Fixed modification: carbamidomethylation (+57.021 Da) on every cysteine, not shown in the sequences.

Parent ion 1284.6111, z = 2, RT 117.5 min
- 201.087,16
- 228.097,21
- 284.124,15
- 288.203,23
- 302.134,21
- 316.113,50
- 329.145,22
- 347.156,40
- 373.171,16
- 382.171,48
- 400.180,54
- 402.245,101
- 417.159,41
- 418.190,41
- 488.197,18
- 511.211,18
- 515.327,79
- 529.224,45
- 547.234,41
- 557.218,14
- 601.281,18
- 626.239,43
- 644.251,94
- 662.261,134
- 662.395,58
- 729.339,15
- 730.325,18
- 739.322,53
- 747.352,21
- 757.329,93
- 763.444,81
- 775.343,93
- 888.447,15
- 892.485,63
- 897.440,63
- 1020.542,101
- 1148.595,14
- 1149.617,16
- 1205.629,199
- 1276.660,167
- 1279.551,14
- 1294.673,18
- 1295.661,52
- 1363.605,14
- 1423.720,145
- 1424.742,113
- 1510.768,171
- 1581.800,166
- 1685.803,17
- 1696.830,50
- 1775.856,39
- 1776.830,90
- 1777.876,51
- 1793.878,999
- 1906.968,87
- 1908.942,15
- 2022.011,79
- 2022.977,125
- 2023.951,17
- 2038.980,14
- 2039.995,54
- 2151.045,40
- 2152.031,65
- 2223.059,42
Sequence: SSATAEDLPDASFAGQQETFLNIR
Reliability: 99%
PTMs: none | Chemical formula: C110H170N30O41 | Calculated monoisotopic mass: 2567.2140 Da | Precursor mass error: -2.5 ppm | Explained intensity: 83% | Cleavages seen: 19 of 23 | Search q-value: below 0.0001 | Protein match: Phosphoenolpyruvate synthase (ppsA, Q02KR1) | Order not fixed by the main ion series: S1-T4, I23-R24
Peaks accounted for: 201.087 (internal AE), 228.097 (b3-H2O), 284.124 (internal PDA), 288.203 (y2), 302.134 (internal TAE), 316.113 (internal AED), 329.145 (b4-H2O), 347.156 (b4), 373.171 (internal ATAE), 400.180 (b5-H2O), 402.245 (y3), 417.159 (internal TAED), 418.190 (b5), 515.327 (y4), 529.224 (b6-H2O), 547.234 (b6), 644.251 (b7-H2O), 662.261 (b7), 662.395 (y5), 747.352 (a8), 757.329 (b8-H2O), 763.444 (y6), 775.343 (b8), 888.447 (y16-H2O++), 892.485 (y7), 897.440 (y16++), 1020.542 (y8), 1148.595 (y9), 1205.629 (y10), 1276.660 (y11), 1363.605 (b14), 1423.720 (y12), 1510.768 (y13), 1581.800 (y14), 1696.830 (y15), 1775.856 (y16-H2O), 1776.830 (y16-NH3), 1793.878 (y16), 1906.968 (y17), 2022.011 (y18), 2151.045 (y19), 2152.031 (y19 isotope)

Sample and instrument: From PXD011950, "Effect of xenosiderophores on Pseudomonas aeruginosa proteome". Taxon: Pseudomonas aeruginosa PAO1. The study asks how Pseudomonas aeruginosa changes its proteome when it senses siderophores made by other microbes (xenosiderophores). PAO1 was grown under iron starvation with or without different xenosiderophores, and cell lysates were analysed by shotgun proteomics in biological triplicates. Cells lysed by sonication; protein precipitated with ammonium acetate in methanol, reduced, alkylated and digested with trypsin; nanoLC-MS/MS on an EASY-nLC 1000 with a Q Exactive Plus, label-free shotgun proteomics. Experimental condition: strain: PAO1; material: cell lysate; medium: iron-starvation medium. Digest: trypsin.